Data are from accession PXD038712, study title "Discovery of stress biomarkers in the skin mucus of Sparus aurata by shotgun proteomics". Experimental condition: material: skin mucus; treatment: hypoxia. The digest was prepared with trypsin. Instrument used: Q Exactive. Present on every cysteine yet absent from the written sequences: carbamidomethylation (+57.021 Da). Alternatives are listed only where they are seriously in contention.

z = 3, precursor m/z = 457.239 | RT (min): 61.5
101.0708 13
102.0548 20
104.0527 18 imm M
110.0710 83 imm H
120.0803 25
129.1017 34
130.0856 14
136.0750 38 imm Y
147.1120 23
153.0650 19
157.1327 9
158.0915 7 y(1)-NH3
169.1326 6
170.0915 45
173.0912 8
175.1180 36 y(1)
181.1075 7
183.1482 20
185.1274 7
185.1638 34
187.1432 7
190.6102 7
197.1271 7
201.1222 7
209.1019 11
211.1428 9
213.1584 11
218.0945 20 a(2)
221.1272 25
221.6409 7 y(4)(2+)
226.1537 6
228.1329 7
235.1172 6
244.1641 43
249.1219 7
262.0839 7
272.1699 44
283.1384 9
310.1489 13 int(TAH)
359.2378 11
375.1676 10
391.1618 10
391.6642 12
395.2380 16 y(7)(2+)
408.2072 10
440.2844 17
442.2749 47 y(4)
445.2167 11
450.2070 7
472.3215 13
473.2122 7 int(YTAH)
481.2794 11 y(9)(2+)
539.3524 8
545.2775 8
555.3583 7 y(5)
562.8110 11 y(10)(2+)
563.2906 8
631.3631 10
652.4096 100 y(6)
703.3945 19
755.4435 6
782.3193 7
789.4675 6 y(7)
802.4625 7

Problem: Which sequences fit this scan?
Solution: NMYTAHPLPIGR (0.99)

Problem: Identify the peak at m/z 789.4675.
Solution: The peak at m/z 789.4675 comes from y(7), that is, the last 7 residues (HPLPIGR), charge 1+.

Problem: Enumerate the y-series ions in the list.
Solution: y1, y4, y5, y6, y7, y9 and y10.